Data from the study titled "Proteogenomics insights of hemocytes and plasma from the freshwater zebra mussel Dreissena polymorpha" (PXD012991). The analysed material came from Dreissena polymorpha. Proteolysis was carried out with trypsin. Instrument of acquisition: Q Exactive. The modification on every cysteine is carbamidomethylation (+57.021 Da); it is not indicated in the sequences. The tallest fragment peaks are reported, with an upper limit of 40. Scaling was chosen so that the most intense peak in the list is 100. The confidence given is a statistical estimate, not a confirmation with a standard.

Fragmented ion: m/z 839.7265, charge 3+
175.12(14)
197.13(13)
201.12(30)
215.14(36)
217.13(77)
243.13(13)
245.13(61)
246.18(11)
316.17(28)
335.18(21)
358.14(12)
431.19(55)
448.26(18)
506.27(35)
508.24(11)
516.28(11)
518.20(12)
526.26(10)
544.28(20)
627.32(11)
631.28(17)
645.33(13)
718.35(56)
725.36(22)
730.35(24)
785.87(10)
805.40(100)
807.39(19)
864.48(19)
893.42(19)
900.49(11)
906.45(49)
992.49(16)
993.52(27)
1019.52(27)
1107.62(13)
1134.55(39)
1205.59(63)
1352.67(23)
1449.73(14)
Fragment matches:
- y_1, 175.12
- y_4-NH3 2+, 245.13
- y_4, 506.27
- b_5, 518.20
- b_6, 631.28
- y_6, 718.35
- b_7, 730.35
- b_8, 893.42
- b_9, 992.49
Best candidate: EN[Ammonia-loss]GPHLVYVSFDGCQIPDSPFR - 35%
Precursor neutral mass: 2516.158 Da